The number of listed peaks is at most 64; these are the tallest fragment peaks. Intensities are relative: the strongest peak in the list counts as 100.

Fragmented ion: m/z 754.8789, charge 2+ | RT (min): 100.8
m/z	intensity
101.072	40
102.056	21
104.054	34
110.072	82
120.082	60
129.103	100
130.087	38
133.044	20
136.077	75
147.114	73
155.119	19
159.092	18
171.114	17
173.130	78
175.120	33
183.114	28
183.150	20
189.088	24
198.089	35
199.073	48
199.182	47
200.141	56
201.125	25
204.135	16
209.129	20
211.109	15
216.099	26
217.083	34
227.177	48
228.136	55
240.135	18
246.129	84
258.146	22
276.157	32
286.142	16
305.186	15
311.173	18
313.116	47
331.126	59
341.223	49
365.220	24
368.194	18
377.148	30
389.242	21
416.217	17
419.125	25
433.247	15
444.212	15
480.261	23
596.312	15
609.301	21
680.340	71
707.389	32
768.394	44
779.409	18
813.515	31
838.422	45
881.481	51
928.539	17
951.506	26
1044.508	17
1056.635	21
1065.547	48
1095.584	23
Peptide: DTNINLMTNTMIK
Match probability: 0.99
Mods: none | Formula: C62H109N17O22S2 | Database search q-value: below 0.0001 | Organism: Candida albicans | Neutral mass: 1507.743 Da | Residues the ladder does not order: D1-T2, M7-I12
Fragment assignments: 147.114 (y1); 838.422 (y7); 951.506 (y8); 1065.547 (y9); 217.083 (b2); 331.126 (b3); 444.212 (b4); 129.103 (y1-H2O); 130.087 (y1-NH3); 199.073 (b2-H2O); 313.116 (b3-H2O); 189.088 (a2); 416.217 (a4); 341.223 (int. INL); 104.054 (M immonium)

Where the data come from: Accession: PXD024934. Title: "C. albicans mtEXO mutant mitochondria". This sample is of Candida albicans origin. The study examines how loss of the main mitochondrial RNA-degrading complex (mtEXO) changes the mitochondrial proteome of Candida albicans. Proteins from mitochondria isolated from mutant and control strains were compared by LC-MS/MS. Digestion: trypsin. How were the spectra acquired? On LTQ Orbitrap Elite, using HCD.